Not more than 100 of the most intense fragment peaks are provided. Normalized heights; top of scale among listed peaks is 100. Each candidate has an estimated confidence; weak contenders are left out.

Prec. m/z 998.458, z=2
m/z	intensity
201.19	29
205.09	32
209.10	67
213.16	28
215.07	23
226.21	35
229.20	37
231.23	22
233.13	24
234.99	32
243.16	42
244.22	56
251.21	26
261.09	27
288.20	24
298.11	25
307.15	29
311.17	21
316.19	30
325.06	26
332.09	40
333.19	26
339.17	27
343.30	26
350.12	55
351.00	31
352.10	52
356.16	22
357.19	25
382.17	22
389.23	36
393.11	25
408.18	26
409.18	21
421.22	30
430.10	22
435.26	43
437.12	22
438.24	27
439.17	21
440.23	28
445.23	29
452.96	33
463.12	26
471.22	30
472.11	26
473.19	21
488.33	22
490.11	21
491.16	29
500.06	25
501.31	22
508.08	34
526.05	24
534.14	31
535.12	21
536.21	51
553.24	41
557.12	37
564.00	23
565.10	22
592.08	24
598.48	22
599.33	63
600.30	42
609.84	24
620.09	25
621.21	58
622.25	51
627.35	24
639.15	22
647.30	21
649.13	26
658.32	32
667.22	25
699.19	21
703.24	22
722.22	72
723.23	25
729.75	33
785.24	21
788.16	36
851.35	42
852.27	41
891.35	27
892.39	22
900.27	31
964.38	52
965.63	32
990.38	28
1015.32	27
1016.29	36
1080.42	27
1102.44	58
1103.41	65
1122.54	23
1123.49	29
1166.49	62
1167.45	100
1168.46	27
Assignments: 288.20 y2 +IR, 435.26 y3 +M(ox), 621.21 y5 +GE, 722.22 y6 +T, 851.35 y7 +E, 964.38 y8 +L, 1166.49 y10 +SD, 205.09 b2 +GF, 352.10 b3 +F, 439.17 b4 +S, 667.22 b6 +DL, 723.23 y6 13C
Best hit: GFFSDLYSDLETGEM(ox)IR
Confidence: good, 90%
PTMs: oxidation on M15
Calculated mass: 1994.8932 Da
Bonds covered: 11 of 16
Protein's organism: Bacillus subtilis
Precursor neutral mass: 1994.901 Da

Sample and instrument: Organism of origin: Bacillus subtilis subsp. subtilis NCIB 3610 = ATCC 6051 = DSM 10. Digestion enzyme: trypsin. The peptide ions were fragmented by HCD. MS2 resolution: low (0.5 m/z tolerance).